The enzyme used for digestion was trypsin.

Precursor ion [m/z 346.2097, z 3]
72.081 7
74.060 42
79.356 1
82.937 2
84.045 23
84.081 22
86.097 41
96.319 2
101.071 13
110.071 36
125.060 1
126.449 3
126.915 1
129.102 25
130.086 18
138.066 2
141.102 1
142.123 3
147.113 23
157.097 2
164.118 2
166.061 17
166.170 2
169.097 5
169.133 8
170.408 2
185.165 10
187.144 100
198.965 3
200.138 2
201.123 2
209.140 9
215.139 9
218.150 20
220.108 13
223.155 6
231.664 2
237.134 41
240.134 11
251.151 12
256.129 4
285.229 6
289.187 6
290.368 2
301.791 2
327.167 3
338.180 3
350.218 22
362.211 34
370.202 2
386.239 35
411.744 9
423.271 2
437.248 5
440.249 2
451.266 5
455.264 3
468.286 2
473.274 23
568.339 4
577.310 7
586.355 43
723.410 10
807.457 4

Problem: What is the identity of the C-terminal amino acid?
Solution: Lysine, written K.

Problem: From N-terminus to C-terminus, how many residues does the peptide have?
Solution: Length: 10 residues.

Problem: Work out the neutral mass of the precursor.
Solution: Subtract 1.00728 from the m/z and multiply the result by 3: 1035.607 Da.

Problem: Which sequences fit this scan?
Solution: TLVHLSPAAK - 99%

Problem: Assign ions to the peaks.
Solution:
a(2): 187.144
y(6): 586.355
y(1)^2: 74.060
L/I immonium: 86.097
internal VH: 237.134
H immonium: 110.071
y(4): 386.239
y(7)^2: 362.211
y(1)-H2O: 129.102
y(5): 473.274
y(1): 147.113
K-NH3 immonium: 84.081
internal LVH: 350.218
y(2): 218.150
y(1)-NH3: 130.086
internal HL: 251.151
internal PAA: 240.134
y(7): 723.410
b(2): 215.139
internal VH-CO: 209.140
y(8)^2: 411.744
V immonium: 72.081
y(3): 289.187
internal HL-CO: 223.155
b(4): 451.266
internal VHLS: 437.248
internal PA: 169.097
y(6)-H2O: 568.339
internal SPA: 256.129
internal HLS: 338.180
internal SPAA: 327.167
y(5)-H2O: 455.264
a(4): 423.271
y(9)^2: 468.286
y(2)-NH3: 201.123
y(2)-H2O: 200.138
internal PA-CO: 141.102

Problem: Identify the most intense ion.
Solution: Identity of m/z 187.144: a(2) - the first 2 residues (TL), charge 1+, minus CO.

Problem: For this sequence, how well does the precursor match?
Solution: Error in ppm: -0.4 (calculated m/z 346.2098).

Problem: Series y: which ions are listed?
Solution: y1, y2, y3, y4, y5, y6, y7, y8 and y9.

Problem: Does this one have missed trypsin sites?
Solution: No site was missed.